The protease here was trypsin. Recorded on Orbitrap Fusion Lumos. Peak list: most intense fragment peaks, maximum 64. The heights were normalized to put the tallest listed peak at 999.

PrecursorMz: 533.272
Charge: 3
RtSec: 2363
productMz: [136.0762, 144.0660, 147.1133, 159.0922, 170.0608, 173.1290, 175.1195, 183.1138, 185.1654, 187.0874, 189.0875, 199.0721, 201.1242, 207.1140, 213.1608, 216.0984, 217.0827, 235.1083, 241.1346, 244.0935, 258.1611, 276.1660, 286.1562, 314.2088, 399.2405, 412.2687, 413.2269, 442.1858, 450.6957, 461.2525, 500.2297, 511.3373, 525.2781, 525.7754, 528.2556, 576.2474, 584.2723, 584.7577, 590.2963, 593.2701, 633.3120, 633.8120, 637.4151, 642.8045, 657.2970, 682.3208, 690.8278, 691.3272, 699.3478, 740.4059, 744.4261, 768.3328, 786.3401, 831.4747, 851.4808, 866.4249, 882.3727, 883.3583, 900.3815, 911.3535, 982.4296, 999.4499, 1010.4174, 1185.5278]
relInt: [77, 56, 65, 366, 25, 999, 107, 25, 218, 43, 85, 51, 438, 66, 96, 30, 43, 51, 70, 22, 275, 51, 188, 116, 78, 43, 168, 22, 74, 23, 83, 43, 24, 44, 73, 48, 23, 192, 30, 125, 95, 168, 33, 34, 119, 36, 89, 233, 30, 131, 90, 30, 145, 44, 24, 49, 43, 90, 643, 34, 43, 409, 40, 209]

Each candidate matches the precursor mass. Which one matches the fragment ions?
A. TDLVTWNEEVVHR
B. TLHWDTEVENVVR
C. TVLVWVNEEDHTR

Candidate C, TVLVWVNEEDHTR. The b and y ion matches total 2 for A, 1 for B and 17 for C.

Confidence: 99%
Peak assignments:
- imm W, 159.09
- a2, 173.13
- y1, 175.12
- b2-18, 183.11
- int VL-28, 185.17
- b2, 201.12
- y3^2, 207.11
- int VL, 213.16
- int NE-28, 216.10
- int NE, 244.09
- int VW-28, 258.16
- y2, 276.17
- int VW, 286.16
- b3, 314.21
- int LVW, 399.24
- y3, 413.23
- y7-17^2, 442.19
- y7^2, 450.70
- y8^2, 500.23
- y4, 528.26
- y9-17^2, 584.76
- y9^2, 593.27
- y10^2, 642.80
- y5, 657.30
- y11-17^2, 690.83
- y11^2, 699.35
- y6-18, 768.33
- y6, 786.34
- y7-18, 882.37
- y7-17, 883.36
- y7, 900.38
- y8-17, 982.43
- y8, 999.45
- y9, 1185.53